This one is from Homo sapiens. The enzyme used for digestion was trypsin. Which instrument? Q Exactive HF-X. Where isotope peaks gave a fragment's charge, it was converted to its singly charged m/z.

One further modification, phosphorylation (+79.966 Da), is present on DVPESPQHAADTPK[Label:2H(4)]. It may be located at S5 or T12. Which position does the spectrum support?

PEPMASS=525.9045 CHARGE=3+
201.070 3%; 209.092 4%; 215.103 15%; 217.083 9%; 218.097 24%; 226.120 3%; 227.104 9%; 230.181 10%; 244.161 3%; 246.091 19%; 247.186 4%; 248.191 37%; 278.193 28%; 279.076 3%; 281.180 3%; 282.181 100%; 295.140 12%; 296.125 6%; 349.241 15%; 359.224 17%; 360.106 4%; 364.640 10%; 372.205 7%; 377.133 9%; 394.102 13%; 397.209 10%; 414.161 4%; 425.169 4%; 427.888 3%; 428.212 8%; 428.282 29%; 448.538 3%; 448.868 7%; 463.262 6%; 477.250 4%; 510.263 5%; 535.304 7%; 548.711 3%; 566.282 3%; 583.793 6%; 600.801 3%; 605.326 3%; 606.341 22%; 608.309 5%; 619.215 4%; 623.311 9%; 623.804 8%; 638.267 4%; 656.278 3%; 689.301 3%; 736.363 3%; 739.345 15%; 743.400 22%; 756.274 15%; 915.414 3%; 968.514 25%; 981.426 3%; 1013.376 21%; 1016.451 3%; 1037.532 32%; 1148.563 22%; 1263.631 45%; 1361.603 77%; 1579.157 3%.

Looking at y6 at 606.341, y7 at 743.400 and y9 at 968.514, the match is with S5, not with T12. The modification lies on S5, hence DVPES[Phospho]PQHAADTPK[Label:2H(4)].

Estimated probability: 0.99
Matched peaks: 1361.603 y12 | 1263.631 y12-H3PO4 | 248.191 y2 | 1037.532 y10-H3PO4 | 968.514 y9 | 606.341 y6 | 743.400 y7 | 215.103 b2 | 349.241 y3 | 756.274 internal PES[Phospho]PQH | 394.102 internal PES[Phospho] | 230.181 y2-H2O | 535.304 y5 | 372.205 y7++ | 583.793 y11-H3PO4++ | 619.215 internal PES[Phospho]PQ